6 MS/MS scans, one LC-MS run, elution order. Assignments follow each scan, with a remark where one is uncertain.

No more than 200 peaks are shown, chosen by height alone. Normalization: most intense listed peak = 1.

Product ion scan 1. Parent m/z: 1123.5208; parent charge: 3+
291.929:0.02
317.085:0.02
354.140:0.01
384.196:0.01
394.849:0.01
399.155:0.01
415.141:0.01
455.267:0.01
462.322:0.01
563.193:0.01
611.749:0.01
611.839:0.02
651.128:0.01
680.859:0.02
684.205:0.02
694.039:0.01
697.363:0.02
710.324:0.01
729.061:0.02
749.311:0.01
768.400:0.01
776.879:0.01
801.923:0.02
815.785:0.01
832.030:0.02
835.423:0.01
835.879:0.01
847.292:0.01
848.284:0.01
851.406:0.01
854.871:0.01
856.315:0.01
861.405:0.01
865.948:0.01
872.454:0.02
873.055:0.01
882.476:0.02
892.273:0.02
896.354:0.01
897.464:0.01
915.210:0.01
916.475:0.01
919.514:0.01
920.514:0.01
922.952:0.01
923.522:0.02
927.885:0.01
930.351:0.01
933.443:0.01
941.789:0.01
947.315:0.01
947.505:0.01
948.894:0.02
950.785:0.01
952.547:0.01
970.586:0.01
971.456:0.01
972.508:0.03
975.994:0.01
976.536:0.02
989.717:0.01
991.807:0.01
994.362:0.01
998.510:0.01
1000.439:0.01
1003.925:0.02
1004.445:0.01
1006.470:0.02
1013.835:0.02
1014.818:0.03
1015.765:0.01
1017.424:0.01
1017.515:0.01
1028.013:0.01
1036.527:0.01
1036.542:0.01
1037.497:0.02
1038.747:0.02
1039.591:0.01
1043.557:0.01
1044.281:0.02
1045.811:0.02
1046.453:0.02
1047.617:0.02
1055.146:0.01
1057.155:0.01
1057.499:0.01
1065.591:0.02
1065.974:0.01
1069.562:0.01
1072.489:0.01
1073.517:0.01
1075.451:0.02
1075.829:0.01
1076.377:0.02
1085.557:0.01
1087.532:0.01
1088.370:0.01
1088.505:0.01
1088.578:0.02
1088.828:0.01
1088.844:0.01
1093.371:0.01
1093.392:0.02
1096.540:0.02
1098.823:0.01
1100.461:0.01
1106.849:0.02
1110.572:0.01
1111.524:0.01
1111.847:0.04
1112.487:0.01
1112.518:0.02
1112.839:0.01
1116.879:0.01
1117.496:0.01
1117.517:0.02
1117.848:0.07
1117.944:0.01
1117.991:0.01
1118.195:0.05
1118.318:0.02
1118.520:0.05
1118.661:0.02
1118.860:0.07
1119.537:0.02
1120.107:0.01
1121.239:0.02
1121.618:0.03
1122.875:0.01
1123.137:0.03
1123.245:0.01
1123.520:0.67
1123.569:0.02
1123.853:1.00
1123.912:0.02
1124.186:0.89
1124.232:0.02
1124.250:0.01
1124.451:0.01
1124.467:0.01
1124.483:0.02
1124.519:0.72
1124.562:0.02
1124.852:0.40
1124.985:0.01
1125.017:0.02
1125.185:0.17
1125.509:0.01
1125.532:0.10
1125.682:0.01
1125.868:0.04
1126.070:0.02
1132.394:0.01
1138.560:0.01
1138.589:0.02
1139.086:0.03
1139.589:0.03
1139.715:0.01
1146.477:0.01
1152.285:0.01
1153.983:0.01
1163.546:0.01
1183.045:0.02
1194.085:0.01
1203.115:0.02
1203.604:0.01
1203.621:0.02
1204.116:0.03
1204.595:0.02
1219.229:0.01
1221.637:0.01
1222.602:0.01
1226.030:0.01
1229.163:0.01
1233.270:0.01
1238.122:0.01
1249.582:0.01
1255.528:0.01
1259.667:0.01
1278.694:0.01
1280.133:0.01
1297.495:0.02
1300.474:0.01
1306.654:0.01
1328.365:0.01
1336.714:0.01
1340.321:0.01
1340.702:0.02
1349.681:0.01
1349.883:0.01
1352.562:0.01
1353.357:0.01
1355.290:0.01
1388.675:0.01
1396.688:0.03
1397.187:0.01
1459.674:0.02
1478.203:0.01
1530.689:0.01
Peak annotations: 919.514 (y8+) | 976.536 (y9+ +G) | 1221.637 (y12+ +TGS) | 1278.694 (y13+ +G) | 972.508 (y20++) | 1036.542 (y21++ +Q) | 1138.589 (y23++ +GF) | 1396.688 (y27++) | 1093.392 (b9+) | 1297.495 (b11+ +GF) | 1017.424 (b18++) | 1028.013 (y21-NH3++) | 1194.085 (y24-NH3++) | 399.155 (b4-H2O+) | 947.315 (b8-H2O+) | 1076.377 (b9-NH3+) | 1132.394 (b10-H2O+) | 1117.517 (prec-H2O+++) | 1117.848 (prec-NH3+++) | 1123.520 (prec+++) | 920.514 (y8+ isotope) | 1123.853 (prec+++ isotope) | 1124.186 (prec+++ 2nd isotope) | 1139.086 (y23++ isotope) | 1139.589 (y23++ 2nd isotope) | 1397.187 (y27++ isotope)
Assignment: EAESC[Carbamidomethyl]DC[Carbamidomethyl]LQGFQLTHSLGGGTGSGM[Carbamidomethyl]GTLLISK [20%]; else EAESC[Carbamidomethyl]DC[Carbamidomethyl]LQGFQLTHSLGGGTGSGM[Carbamidomethyl]GTLLLSK [10%]
Leucine and isoleucine cannot be told apart here.

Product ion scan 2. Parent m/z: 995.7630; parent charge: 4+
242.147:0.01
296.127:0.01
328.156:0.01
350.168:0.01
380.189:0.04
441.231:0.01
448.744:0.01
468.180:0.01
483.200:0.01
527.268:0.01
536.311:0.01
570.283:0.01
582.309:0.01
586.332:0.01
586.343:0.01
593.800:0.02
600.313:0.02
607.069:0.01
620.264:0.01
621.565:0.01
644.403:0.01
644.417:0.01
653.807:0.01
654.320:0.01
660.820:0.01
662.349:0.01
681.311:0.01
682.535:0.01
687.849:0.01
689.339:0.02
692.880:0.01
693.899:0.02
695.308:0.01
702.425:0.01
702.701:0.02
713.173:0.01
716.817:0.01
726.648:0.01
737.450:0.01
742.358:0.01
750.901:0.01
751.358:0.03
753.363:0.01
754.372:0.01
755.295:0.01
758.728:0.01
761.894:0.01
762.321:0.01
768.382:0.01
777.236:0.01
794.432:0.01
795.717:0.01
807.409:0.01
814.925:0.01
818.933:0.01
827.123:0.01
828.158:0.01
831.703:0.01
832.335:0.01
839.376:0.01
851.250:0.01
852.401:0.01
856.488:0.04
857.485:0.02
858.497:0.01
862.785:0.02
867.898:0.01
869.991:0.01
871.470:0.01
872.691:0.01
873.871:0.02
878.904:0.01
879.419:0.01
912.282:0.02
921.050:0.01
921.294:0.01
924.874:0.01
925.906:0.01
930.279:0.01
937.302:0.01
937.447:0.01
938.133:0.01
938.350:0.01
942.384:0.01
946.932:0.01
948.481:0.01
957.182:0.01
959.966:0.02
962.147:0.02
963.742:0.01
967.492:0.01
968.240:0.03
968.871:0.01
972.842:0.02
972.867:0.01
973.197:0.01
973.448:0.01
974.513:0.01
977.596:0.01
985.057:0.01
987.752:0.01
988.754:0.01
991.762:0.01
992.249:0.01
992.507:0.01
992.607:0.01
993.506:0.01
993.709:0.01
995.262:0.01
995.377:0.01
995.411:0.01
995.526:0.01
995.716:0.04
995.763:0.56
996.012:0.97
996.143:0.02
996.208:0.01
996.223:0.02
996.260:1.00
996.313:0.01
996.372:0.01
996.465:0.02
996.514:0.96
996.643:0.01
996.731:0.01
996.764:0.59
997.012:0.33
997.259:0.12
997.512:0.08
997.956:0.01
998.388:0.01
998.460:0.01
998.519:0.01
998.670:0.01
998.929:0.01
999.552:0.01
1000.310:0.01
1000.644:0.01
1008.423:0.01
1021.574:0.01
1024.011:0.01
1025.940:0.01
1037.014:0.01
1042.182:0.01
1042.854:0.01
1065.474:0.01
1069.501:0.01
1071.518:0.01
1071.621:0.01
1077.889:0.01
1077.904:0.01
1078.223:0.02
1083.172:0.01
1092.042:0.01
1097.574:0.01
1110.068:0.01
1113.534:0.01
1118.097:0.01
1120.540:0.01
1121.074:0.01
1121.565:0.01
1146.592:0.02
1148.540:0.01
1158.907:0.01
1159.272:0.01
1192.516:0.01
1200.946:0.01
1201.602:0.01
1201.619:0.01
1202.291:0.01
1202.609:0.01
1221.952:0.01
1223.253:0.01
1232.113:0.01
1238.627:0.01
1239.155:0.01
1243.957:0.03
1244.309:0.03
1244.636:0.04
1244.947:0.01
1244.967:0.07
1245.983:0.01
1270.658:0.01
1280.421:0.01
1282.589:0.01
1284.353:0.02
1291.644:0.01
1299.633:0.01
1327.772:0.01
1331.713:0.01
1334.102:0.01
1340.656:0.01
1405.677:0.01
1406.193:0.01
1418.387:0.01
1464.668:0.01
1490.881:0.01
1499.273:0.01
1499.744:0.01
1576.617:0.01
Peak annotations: 644.403 (y6+) | 856.488 (y8+ +PD) | 1071.621 (y10+ +SK) | 536.311 (y10++) | 692.880 (y13++ +VDV) | 1200.946 (y31+++) | 1243.957 (y32+++ +E) | 967.492 (y33++++ +H) | 380.189 (b3+ +LHE) | 751.358 (b6+ +EEI) | 879.419 (b7+ +Q) | 1065.474 (b8+ +E[Carbamidomethyl]) | 653.807 (b10++ +LQ) | 689.339 (b11++ +A) | 753.363 (b12++ +Q) | 1120.540 (b18++) | 1405.677 (b23++) | 937.447 (b23+++) | 1042.182 (b26+++ +VSK) | 620.264 (b5-H2O+) | 1232.113 (b20-H2O++) | 995.763 (prec++++) | 857.485 (y8+ isotope) | 996.012 (prec++++ isotope)
Assignment: LHEEEIQE[Carbamidomethyl]LQAQIQEQHVQIDVDVSKPDLTAALR [25%]

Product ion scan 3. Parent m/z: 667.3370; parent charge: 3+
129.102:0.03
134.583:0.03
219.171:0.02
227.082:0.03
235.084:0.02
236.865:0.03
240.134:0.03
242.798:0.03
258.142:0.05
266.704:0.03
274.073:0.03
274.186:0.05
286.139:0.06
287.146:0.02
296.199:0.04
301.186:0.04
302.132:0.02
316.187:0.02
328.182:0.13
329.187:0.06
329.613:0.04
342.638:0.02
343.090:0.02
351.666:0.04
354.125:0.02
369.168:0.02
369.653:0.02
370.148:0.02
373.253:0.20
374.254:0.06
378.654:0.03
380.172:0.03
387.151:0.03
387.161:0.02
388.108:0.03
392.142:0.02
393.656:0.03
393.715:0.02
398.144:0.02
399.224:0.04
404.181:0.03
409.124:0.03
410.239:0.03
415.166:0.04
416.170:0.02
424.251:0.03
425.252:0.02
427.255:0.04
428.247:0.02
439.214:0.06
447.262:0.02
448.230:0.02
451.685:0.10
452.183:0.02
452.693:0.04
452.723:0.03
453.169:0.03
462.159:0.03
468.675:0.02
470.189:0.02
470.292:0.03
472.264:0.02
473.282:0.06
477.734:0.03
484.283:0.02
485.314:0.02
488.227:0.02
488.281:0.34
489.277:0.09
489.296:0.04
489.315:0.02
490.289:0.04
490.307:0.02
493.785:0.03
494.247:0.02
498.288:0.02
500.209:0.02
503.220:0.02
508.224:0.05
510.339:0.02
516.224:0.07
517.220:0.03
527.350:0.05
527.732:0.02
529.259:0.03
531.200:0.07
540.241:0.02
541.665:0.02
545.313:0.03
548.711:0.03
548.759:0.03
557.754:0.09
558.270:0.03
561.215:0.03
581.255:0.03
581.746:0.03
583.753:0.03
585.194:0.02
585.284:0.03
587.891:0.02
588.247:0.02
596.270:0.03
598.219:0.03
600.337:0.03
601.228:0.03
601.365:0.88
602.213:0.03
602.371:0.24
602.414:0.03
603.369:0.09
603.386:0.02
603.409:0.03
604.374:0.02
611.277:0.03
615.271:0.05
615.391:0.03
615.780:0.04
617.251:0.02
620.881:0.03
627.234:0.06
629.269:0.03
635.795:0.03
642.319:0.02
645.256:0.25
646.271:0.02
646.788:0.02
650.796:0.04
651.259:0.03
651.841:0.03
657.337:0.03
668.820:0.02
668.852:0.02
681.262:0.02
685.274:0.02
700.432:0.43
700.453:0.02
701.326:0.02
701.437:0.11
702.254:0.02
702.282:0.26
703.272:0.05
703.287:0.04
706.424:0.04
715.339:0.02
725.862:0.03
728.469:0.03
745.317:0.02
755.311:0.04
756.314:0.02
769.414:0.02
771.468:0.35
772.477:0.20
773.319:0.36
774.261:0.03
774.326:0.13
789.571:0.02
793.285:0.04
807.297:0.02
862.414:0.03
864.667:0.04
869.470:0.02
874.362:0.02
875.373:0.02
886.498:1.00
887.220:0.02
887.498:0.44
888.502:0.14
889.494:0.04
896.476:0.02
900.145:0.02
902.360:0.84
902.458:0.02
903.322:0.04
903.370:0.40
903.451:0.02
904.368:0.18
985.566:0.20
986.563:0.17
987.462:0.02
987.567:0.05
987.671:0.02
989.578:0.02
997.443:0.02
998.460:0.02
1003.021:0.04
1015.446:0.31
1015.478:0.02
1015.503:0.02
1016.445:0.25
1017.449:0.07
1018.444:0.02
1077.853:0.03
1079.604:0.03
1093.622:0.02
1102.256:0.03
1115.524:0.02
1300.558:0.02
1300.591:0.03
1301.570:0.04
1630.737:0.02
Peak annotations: 274.186 (y2+ +VR) | 373.253 (y3+ +V) | 488.281 (y4+ +D) | 601.365 (y5+ +L) | 301.186 (y5++) | 700.432 (y6+ +V) | 771.468 (y7+ +A) | 886.498 (y8+ +D) | 985.566 (y9+ +V) | 415.166 (b3+ +[Carbamidomethyl]-GHY) | 516.224 (b4+ +T) | 645.256 (b5+ +E) | 702.282 (b6+ +G) | 773.319 (b7+ +A) | 387.161 (b7++) | 902.360 (b8+ +E) | 451.685 (b8++) | 1015.446 (b9+ +L) | 508.224 (b9++) | 557.754 (b10++ +V) | 615.271 (b11++ +D) | 1300.591 (b12+ +A) | 650.796 (b12++) | 869.470 (y8-NH3+) | 484.283 (y9-H2O++) | 342.638 (b6-H2O++) | 755.311 (b7-H2O+) | 997.443 (b9-H2O+) | 548.759 (b10-H2O++) | 488.227 (a4+) | 874.362 (a8+) | 286.139 (int(VDA)) | 387.151 (int(EGAE)) | 399.224 (int(LVDA)) | 427.255 (int(VLDV)) | 374.254 (y3+ isotope) | 416.170 (b3+ isotope) | 452.183 (b8++ isotope) | 602.371 (y5+ isotope) | 603.369 (y5+ 2nd isotope) | 604.374 (y5+ 3rd isotope) | 701.437 (y6+ isotope) | 703.287 (b6+ isotope) | 756.314 (b7-H2O+ isotope) | 772.477 (y7+ isotope) | 774.326 (b7+ isotope) | 875.373 (a8+ isotope) | 887.498 (y8+ isotope) | 888.502 (y8+ 2nd isotope) | 903.370 (b8+ isotope) | 904.368 (b8+ 2nd isotope) | 986.563 (y9+ isotope) | 987.567 (y9+ 2nd isotope) | 1016.445 (b9+ isotope) | 1017.449 (b9+ 2nd isotope) | 1018.444 (b9+ 3rd isotope)
Assignment: [Carbamidomethyl]-GHYTEGAELVDAVLDVVR [55%]; else GH[Carbamidomethyl]YTEGAELVDAVLDVVR [15%]
The site of the modification is ambiguous.

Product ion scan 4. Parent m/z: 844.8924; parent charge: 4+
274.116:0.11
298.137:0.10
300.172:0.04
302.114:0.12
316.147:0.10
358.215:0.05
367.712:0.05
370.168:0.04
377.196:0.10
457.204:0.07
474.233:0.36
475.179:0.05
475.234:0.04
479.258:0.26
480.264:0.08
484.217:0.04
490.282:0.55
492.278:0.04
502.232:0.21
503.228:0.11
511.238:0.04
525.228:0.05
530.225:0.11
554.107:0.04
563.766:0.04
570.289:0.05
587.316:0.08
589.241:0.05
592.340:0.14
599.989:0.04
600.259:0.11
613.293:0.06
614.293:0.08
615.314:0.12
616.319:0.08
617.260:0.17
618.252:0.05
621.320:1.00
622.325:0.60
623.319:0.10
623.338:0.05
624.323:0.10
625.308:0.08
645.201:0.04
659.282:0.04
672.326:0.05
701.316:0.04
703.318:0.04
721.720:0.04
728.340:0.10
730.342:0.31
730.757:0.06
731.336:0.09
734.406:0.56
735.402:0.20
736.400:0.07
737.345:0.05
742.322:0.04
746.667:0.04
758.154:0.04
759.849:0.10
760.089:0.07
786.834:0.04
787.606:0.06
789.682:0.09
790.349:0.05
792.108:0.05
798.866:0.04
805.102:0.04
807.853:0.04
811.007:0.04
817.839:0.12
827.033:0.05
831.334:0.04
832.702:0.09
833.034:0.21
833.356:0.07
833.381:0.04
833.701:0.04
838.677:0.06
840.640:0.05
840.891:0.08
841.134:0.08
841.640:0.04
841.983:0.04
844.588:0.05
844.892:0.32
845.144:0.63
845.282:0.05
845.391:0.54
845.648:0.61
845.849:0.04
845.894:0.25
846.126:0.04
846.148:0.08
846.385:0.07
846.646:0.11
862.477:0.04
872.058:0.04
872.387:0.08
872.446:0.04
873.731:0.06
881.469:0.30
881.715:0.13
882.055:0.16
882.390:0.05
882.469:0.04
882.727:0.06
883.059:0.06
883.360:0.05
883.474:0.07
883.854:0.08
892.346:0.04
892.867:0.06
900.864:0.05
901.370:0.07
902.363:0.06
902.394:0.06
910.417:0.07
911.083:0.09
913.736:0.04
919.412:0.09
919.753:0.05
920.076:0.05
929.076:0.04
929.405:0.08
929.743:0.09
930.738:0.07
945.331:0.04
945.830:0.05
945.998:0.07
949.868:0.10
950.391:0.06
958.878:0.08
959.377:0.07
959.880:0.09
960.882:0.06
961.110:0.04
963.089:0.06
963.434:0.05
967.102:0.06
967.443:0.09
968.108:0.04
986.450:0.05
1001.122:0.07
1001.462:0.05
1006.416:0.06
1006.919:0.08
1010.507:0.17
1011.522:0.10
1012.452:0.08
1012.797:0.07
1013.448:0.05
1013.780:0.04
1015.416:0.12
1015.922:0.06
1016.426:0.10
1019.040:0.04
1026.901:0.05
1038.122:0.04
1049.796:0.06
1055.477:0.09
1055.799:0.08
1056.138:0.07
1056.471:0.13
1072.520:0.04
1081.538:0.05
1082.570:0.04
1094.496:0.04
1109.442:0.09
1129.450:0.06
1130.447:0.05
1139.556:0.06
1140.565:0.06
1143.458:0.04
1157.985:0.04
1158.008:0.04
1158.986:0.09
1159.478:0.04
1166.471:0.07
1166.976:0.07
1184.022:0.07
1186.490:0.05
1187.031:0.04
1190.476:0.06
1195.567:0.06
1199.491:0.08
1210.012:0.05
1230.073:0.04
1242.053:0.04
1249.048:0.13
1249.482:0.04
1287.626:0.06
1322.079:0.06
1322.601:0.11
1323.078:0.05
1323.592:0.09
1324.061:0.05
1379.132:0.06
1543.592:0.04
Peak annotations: 377.196 (y3+ +MAR) | 490.282 (y4+ +L) | 621.320 (y5+ +M) | 734.406 (y6+ +I) | 367.712 (y6++) | 881.469 (y7+ +F) | 1010.507 (y8+ +E) | 1139.556 (y9+ +E) | 570.289 (y9++) | 1072.520 (y18++) | 929.076 (y23+++) | 1012.452 (y25+++ +HI) | 1055.477 (y26+++ +E) | 479.258 (b4+) | 592.340 (b5+ +I) | 617.260 (b10++) | 817.839 (b14++) | 746.667 (b19+++) | 1184.022 (b20++ +E) | 789.682 (b20+++) | 832.702 (b21+++ +E) | 1322.079 (b22++ +F) | 881.715 (b22+++) | 919.412 (b23+++ +I) | 963.089 (b24+++ +M) | 840.640 (prec-NH3++++) | 844.892 (prec++++) | 358.215 (int(IML)) | 480.264 (b4+ isotope) | 622.325 (y5+ isotope) | 833.034 (b21+++ isotope) | 840.891 (prec-NH3++++ isotope) | 845.144 (prec++++ isotope) | 845.391 (prec++++ 2nd isotope) | 845.648 (prec++++ 3rd isotope) | 882.055 (b22+++ isotope) | 882.390 (b22+++ 2nd isotope) | 882.727 (b22+++ 3rd isotope) | 919.753 (b23+++ isotope) | 929.405 (y23+++ isotope) | 929.743 (y23+++ 2nd isotope) | 1140.565 (y9+ isotope)
Assignment: VIEHIMEDLDTNADKQLSFEEFIMLMAR with a calcium ion in place of two protons (+37.947 Da) (unlocalised) [40%]

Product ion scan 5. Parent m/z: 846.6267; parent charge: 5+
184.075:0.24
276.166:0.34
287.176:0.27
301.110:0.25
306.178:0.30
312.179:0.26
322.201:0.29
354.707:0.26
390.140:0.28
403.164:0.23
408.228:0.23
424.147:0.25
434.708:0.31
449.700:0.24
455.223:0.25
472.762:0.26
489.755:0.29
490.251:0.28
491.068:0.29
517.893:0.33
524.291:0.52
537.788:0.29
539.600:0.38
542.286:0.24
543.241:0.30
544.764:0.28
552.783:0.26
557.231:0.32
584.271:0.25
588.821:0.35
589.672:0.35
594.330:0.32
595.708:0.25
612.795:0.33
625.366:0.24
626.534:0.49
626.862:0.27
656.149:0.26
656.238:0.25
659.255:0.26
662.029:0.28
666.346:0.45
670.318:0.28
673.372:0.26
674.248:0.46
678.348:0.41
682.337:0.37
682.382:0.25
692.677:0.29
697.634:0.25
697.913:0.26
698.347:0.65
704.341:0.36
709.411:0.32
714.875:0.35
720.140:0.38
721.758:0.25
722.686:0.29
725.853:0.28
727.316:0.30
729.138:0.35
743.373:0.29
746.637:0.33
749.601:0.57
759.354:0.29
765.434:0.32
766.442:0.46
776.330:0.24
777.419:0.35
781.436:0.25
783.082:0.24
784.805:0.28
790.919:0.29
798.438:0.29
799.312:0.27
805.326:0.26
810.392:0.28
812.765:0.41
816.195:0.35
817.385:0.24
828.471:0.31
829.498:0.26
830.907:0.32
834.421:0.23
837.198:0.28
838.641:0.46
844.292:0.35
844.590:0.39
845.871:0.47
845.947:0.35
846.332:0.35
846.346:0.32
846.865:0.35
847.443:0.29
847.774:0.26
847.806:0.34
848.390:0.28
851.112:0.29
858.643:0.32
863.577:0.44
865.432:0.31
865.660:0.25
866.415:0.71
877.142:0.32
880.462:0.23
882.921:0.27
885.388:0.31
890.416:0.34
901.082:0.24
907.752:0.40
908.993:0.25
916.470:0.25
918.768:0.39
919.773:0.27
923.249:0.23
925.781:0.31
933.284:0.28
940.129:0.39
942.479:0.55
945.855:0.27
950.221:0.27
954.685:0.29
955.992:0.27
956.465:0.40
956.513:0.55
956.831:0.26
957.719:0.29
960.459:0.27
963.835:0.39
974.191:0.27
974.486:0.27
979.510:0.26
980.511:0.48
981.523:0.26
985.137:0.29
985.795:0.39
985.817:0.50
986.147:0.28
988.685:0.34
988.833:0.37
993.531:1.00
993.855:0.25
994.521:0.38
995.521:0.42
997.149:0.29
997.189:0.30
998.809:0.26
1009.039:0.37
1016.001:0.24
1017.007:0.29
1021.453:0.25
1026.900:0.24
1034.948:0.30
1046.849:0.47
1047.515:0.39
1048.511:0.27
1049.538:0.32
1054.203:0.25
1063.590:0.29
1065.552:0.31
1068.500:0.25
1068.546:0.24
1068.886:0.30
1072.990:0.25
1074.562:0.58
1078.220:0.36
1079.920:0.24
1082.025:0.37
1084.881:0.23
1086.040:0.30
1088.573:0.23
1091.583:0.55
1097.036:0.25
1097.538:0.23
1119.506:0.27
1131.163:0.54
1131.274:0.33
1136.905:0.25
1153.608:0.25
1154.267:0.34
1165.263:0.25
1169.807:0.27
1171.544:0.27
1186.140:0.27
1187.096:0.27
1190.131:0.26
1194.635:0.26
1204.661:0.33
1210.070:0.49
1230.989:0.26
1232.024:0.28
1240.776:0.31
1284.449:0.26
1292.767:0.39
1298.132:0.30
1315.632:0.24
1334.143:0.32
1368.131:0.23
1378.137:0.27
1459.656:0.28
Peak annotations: 312.179 (y2+ +HR) | 354.707 (y6++) | 765.434 (y7+ +G) | 866.415 (y15++) | 1016.001 (y17++ +WI) | 985.137 (y25+++) | 777.419 (b6+) | 489.755 (b9++ +GGS) | 1091.583 (b10+ +I) | 1204.661 (b11+ +L) | 594.330 (y5-NH3+) | 1072.990 (y18-NH3++) | 1368.131 (y23-H2O++) | 1074.562 (b10-NH3+) | 537.788 (b10-NH3++) | 1063.590 (a10+) | 766.442 (y7+ isotope)
Assignment: KYSVWIGGSILASLSTFQQMWISKQEYDESGPSIVHR with an M+1 precursor [15%]; else KYSVWIGGSILASLSTFQQMWISKQ[Deamidated]EYDESGPSIVHR [5%]; else KYSVWIGGSILASLSTFQ[Deamidated]QMWISKQEYDESGPSIVHR [5%]; else KYSVWIGGSILASLSTFQQ[Deamidated]MWISKQEYDESGPSIVHR [5%]

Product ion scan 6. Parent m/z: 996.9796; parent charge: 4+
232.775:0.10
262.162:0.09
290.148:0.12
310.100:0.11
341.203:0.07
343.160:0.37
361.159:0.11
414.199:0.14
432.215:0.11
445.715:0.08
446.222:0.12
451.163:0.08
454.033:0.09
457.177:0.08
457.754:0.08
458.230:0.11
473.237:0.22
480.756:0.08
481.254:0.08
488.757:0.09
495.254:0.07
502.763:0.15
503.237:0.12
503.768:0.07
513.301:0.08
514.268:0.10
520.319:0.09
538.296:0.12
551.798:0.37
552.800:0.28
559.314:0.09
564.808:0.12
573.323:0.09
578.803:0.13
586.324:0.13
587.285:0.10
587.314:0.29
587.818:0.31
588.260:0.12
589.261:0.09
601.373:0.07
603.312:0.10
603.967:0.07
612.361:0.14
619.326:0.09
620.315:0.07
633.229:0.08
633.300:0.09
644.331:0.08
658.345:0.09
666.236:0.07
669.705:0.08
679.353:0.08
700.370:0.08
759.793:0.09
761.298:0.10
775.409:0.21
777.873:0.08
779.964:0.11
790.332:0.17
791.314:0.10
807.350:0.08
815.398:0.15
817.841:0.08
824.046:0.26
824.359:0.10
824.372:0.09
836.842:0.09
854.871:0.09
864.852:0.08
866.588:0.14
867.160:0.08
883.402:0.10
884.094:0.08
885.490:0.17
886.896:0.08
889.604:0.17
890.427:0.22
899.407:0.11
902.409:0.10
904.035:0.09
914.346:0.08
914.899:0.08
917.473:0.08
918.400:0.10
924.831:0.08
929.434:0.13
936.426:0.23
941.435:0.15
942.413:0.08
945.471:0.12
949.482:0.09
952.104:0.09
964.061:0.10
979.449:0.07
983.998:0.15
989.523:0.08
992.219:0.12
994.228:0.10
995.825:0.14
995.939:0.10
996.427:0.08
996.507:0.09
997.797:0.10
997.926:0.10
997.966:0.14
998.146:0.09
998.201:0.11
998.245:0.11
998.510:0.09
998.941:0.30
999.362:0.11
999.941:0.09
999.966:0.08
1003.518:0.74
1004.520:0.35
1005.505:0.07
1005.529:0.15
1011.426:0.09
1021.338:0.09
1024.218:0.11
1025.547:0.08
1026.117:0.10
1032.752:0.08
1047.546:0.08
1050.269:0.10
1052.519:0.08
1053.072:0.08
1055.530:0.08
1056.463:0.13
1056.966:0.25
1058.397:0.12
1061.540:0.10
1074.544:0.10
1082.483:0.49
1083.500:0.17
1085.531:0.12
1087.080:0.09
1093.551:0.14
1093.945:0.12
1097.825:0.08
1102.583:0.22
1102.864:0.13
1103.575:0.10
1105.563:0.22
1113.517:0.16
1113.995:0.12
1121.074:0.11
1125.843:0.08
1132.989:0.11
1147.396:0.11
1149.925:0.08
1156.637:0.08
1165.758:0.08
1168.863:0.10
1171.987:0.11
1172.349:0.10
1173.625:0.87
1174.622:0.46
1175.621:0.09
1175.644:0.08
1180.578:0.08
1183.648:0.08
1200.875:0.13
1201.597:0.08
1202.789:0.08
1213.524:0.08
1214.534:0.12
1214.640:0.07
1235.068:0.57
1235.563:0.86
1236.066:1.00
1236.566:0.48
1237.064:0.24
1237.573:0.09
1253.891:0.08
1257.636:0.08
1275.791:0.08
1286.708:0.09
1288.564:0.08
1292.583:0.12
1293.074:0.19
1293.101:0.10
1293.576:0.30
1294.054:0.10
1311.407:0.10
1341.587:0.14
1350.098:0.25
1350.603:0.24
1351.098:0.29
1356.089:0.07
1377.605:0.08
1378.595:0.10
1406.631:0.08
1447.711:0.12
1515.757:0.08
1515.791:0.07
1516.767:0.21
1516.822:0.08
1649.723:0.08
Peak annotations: 807.350 (y7+) | 1082.483 (y9+ +FQ) | 1213.524 (y10+ +M) | 942.413 (y15++) | 998.941 (y16++ +L) | 1056.463 (y17++ +D) | 1235.068 (y20++ +PFI) | 1292.583 (y21++ +D) | 290.148 (b3+ +AAF) | 775.409 (b8+) | 890.427 (b9+ +D) | 445.715 (b9++) | 1003.518 (b10+ +I) | 1102.583 (b11+ +V) | 551.798 (b11++) | 1173.625 (b12+ +A) | 587.314 (b12++) | 1286.708 (b13+ +I) | 1515.791 (b15+ +ND) | 790.332 (y7-NH3+) | 918.400 (y8-NH3+) | 578.803 (b12-NH3++) | 1180.578 (b22-H2O++) | 992.219 (prec-H2O++++) | 343.160 (int(IND)) | 414.199 (int(AIND)) | 473.237 (int(DPFI)) | 586.324 (int(PFIDL)) | 700.370 (int(PFIDLN)) | 587.818 (b12++ isotope) | 1004.520 (b10+ isotope) | 1005.529 (b10+ 2nd isotope) | 1056.966 (y17++ isotope) | 1174.622 (b12+ isotope) | 1175.621 (b12+ 2nd isotope) | 1214.534 (y10+ isotope) | 1235.563 (y20++ isotope) | 1236.066 (y20++ 2nd isotope) | 1236.566 (y20++ 3rd isotope) | 1293.074 (y21++ isotope) | 1293.576 (y21++ 2nd isotope)
Assignment: AAFNSGKVDIVAINDPFIDLNYMVYMFQYDSTHGK with an M+1 precursor [50%]; else AAFNSGKVDIVAIN[Deamidated]DPFIDLNYMVYMFQYDSTHGK [40%]
The 1 Da shift has two readings: isotope or deamidation.

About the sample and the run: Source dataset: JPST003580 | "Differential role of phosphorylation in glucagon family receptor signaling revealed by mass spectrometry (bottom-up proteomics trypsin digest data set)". The analysed material came from Homo sapiens. Recorded for this sample: strain: FreeStyle 293-F; material: cells; treatment: glucagon (1-29); dose: 1 µM; time: 10 min. The proteins underwent trypsin digestion.